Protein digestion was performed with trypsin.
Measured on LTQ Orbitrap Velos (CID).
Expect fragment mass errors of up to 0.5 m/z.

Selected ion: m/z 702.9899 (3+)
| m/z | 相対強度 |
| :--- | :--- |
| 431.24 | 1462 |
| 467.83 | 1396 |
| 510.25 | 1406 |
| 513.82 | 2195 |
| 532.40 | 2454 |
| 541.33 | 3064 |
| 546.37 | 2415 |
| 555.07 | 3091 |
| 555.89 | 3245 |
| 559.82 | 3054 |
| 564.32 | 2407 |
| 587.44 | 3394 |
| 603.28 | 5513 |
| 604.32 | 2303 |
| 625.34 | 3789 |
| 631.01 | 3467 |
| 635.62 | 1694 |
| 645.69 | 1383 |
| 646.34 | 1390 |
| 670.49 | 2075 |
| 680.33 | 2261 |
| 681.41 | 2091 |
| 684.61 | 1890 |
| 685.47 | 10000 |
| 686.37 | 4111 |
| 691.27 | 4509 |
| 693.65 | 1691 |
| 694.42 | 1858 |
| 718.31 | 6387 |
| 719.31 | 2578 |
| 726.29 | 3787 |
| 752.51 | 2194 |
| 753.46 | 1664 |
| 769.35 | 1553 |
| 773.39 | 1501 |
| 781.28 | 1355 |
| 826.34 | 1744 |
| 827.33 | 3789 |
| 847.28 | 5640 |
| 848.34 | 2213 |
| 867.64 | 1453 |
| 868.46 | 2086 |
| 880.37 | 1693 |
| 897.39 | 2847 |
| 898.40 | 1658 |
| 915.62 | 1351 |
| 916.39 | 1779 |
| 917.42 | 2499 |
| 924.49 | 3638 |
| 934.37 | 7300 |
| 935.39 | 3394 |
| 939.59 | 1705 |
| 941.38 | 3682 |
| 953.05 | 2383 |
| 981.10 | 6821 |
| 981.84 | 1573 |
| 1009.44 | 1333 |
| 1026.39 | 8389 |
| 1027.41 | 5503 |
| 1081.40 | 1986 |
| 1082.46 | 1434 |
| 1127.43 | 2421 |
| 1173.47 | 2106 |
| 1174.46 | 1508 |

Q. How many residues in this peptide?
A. Peptide length = 21 residues.

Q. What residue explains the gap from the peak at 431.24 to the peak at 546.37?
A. Spacing 115.13 -> aspartate (D), residue mass 115.03.

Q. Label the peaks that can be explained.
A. 431.24 y4; 546.37 y5 +D; 603.28 y6 +G; 718.31 y7 +D; 847.28 y8 +E; 934.37 y9 +S; 467.83 y9^2; 1081.40 y10 +F; 541.33 y10^2; 769.35 b8; 826.34 b9 +G; 897.39 b10 +A; 1026.39 b11 +E; 513.82 b11^2; 1173.47 b12 +F; 587.44 b12^2; 631.01 b13^2 +S; 781.28 b16^2 +EDG; 924.49 b19^2 +DGN; 981.10 b20^2 +L; 916.39 y9-18; 680.33 b7-18; 917.42 y18-18^2 or y9-17; 604.32 y6 iso1; 719.31 y7 iso1; 848.34 y8 iso1; 898.40 b10 iso1; 935.39 y9 iso1; 1027.41 b11 iso1; 1082.46 y10 iso1; 1174.46 b12 iso1

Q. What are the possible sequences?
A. LAAVNDNAGAEFSEDGDGNLK - 99%

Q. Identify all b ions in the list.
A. b8, b9, b10, b11, b12, b13, b16, b19 and b20.